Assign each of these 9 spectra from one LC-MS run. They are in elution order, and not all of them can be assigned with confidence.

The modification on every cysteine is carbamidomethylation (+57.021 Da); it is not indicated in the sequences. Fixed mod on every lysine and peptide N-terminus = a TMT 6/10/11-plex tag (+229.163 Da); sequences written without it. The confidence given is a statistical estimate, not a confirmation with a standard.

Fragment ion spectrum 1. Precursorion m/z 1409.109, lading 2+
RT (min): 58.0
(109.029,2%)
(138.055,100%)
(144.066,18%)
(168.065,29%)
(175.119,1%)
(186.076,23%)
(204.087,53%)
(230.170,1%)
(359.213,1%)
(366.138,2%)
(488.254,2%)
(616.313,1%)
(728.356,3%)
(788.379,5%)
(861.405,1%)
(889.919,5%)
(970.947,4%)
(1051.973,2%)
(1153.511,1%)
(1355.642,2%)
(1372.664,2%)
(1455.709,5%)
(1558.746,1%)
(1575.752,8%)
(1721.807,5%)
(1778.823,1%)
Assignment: EEQFN[Glycan:HexNAc4Hex3Fuc1]GTYR
Estimated confidence: 90%
Assigned peaks: 138.055: HexNAc fragment, 144.066: HexNAc fragment, 168.065: HexNAc-2H2O, 175.119: y1, 186.076: HexNAc-H2O, 204.087: HexNAc, 230.170: whole tag, 359.213: b1, 366.138: HexHexNAc, 488.254: b2, 616.313: b3, 788.379: Y1^2, 861.405: Y1+Fuc^2, 889.919: Y2^2, 970.947: Y3^2, 1051.973: Y4^2, 1372.664: Y0, 1575.752: Y1, 1721.807: Y1+Fuc, 1778.823: Y2

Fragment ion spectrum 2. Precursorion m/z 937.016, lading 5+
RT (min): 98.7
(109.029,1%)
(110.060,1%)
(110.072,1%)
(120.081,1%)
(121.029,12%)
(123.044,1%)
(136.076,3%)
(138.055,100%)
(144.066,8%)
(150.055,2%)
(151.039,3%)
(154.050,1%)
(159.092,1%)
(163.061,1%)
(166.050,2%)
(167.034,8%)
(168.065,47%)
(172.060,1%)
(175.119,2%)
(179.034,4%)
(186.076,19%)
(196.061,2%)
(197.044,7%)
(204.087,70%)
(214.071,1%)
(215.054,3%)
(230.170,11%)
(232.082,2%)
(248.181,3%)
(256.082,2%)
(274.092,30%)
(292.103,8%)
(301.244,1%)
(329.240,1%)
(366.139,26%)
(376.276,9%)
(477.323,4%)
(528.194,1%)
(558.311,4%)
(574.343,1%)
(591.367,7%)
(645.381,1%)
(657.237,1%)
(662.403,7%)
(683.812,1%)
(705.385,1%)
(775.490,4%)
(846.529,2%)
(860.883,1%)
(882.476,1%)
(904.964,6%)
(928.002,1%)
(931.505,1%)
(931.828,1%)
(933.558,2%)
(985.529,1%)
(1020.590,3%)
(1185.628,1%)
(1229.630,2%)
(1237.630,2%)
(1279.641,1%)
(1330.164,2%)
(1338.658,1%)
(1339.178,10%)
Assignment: VNDFN[Glycan:HexNAc4Hex5NeuAc2]CTTSSVSSALANTK with an M+2 precursor
Estimated confidence: 90%
Assigned peaks: 120.081: imm. F, 138.055: HexNAc fragment, 144.066: HexNAc fragment, 168.065: HexNAc-2H2O, 186.076: HexNAc-H2O, 204.087: HexNAc, 230.170: whole tag, 274.092: NeuAc-H2O, 292.103: NeuAc, 301.244: a1, 329.240: b1, 366.139: HexHexNAc, 376.276: y1, 477.323: y2, 528.194: Hex2HexNAc, 558.311: b3, 574.343: y3-NH3, 591.367: y3, 645.381: y4-NH3, 657.237: HexHexNAcNeuAc, 662.403: y4, 705.385: b4, 775.490: y5, 846.529: y6, 933.558: y7, 1020.590: y8, 1237.630: Y0^2, 1339.178: Y1^2

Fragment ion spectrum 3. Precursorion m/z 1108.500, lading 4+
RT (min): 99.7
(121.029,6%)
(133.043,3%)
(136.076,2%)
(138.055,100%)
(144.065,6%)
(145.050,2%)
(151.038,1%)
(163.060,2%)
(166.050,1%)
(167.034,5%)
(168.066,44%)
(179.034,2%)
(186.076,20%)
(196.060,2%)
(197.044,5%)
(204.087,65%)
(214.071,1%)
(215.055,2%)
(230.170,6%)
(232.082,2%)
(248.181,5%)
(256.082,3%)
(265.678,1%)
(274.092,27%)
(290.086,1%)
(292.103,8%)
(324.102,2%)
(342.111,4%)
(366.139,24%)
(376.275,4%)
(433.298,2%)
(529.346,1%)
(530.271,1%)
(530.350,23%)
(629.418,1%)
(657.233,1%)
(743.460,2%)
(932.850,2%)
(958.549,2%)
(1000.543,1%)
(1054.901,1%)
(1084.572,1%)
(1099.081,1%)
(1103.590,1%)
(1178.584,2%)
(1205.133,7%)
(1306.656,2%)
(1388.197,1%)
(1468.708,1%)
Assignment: NSSLCALCIGSANVPGK with an N-glycan of about 2223 Da, composition not settled, taking the precursor as the M+2 isotope peak
Estimated confidence: 90%
Assigned peaks: 133.043: imm. C(cam), 138.055: HexNAc fragment, 144.065: HexNAc fragment, 168.066: HexNAc-2H2O, 186.076: HexNAc-H2O, 204.087: HexNAc, 230.170: whole tag, 265.678: y3^2, 366.139: HexHexNAc, 376.275: y1, 433.298: y2, 530.350: y3, 629.418: y4, 743.460: y5, 958.549: y8, 1103.590: Y0^2, 1205.133: Y1^2, 1306.656: Y2^2, 1468.708: Y4^2

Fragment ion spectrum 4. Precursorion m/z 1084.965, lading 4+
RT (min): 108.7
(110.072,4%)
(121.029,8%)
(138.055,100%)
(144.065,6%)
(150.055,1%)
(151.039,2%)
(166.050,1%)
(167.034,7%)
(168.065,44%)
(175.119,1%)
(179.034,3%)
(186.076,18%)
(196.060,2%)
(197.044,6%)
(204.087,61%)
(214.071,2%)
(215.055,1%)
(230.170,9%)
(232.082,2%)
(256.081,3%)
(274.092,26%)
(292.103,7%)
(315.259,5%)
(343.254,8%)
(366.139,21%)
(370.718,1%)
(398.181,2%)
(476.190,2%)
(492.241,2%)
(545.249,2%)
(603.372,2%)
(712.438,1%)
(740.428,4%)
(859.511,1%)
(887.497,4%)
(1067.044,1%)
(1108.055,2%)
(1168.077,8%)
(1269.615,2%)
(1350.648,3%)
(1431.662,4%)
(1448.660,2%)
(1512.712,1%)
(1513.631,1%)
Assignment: IPYHFPIEFPEEDN[Glycan:HexNAc4Hex5NeuAc2]R
Estimated confidence: 90%
Assigned peaks: 110.072: imm. H, 138.055: HexNAc fragment, 144.065: HexNAc fragment, 168.065: HexNAc-2H2O, 175.119: y1, 186.076: HexNAc-H2O, 204.087: HexNAc, 230.170: whole tag, 274.092: NeuAc-H2O, 292.103: NeuAc, 315.259: a1, 343.254: b1, 366.139: HexHexNAc, 370.718: b4^2, 398.181: int PYH, 545.249: int PYHF, 603.372: b3, 712.438: a4, 740.428: b4, 887.497: b5, 1168.077: Y1^2, 1269.615: Y2^2, 1350.648: Y3^2, 1431.662: Y4^2

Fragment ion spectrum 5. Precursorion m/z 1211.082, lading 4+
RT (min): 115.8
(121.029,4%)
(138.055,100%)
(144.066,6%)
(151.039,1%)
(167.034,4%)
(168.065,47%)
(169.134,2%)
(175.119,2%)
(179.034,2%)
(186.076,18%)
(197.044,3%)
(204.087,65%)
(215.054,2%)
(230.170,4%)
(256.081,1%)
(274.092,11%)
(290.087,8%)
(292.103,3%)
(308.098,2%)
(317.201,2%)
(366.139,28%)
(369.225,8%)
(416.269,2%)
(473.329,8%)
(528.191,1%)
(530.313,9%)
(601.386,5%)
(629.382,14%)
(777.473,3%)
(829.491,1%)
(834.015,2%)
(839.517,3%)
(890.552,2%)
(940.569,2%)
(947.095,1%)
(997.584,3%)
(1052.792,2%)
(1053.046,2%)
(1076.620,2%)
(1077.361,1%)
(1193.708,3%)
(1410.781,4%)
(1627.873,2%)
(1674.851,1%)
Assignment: not identified

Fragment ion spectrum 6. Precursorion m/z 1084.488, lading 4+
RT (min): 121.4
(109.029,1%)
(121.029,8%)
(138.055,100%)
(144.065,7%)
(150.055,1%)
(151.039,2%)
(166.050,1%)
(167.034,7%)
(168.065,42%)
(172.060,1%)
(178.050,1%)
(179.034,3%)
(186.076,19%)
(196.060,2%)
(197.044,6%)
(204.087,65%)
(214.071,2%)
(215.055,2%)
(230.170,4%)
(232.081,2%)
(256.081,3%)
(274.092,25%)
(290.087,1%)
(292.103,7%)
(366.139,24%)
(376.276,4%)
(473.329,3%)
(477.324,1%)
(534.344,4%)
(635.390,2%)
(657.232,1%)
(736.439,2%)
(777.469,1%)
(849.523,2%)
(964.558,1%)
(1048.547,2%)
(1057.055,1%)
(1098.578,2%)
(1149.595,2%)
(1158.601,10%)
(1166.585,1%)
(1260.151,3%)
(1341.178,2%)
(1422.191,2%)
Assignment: GNQTWFWDLTTGTK carrying about 2222 Da of N-glycan of unsettled composition
Estimated confidence: 90%
Assigned peaks: 138.055: HexNAc fragment, 144.065: HexNAc fragment, 168.065: HexNAc-2H2O, 186.076: HexNAc-H2O, 204.087: HexNAc, 230.170: whole tag, 274.092: NeuAc-H2O, 292.103: NeuAc, 366.139: HexHexNAc, 376.276: y1, 477.324: y2, 534.344: y3, 635.390: y4, 657.232: HexHexNAcNeuAc, 736.439: y5, 849.523: y6, 964.558: y7, 1057.055: Y0^2, 1158.601: Y1^2, 1422.191: Y4^2

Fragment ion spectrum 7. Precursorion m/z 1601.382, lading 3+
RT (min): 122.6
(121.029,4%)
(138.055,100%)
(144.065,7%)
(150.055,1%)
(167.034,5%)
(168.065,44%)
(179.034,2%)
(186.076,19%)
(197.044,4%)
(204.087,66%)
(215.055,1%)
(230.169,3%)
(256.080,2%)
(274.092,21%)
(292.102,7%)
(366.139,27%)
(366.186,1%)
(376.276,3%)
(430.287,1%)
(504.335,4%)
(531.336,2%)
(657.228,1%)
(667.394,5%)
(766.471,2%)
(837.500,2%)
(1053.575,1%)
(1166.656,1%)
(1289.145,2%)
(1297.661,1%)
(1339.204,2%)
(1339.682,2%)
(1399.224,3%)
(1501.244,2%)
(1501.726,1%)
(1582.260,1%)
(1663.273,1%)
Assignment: SLTFNETYQDISEAVYGAK with an N-glycan of about 2206 Da, composition not settled, taking the precursor as the M+2 isotope peak
Estimated confidence: 90%
Assigned peaks: 138.055: HexNAc fragment, 144.065: HexNAc fragment, 168.065: HexNAc-2H2O, 186.076: HexNAc-H2O, 204.087: HexNAc, 230.169: whole tag, 274.092: NeuAc-H2O, 292.102: NeuAc, 366.139: HexHexNAc, 376.276: y1, 430.287: b2, 504.335: y3, 531.336: b3, 657.228: HexHexNAcNeuAc, 667.394: y4, 766.471: y5, 837.500: y6, 1053.575: y8, 1166.656: y9, 1297.661: Y0^2, 1399.224: Y1^2

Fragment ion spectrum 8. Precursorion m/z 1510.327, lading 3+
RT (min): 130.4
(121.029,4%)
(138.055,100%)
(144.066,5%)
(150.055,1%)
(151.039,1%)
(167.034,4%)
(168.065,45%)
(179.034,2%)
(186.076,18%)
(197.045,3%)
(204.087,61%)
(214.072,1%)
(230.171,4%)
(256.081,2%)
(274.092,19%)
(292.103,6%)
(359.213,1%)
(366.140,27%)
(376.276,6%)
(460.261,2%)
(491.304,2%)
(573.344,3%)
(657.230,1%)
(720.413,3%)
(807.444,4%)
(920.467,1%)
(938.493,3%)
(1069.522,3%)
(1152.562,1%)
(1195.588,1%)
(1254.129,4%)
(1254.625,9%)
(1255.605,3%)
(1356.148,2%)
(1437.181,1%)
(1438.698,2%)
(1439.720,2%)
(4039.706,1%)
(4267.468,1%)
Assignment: unidentified

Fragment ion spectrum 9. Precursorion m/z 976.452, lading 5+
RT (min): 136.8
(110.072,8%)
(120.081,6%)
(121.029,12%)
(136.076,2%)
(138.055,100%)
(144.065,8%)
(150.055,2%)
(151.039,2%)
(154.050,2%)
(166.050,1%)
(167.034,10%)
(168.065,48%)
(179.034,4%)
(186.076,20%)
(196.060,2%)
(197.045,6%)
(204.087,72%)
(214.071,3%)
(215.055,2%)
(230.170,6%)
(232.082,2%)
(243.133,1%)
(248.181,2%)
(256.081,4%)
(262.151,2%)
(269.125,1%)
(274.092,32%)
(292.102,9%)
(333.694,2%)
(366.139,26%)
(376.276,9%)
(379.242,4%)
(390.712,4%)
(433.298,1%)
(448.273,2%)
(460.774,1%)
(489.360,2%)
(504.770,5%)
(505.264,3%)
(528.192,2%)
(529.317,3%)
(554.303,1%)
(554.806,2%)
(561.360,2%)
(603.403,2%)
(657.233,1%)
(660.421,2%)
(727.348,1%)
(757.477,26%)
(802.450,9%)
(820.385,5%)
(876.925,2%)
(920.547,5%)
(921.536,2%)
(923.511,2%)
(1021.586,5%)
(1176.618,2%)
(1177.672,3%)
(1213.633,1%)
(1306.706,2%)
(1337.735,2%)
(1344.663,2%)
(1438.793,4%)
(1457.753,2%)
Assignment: no peptide assigned

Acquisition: The sample was sourced from Canis lupus familiaris. Recorded for this sample: material: blood plasma. Enzyme used for proteolysis: trypsin. Source instrument: Q Exactive Plus.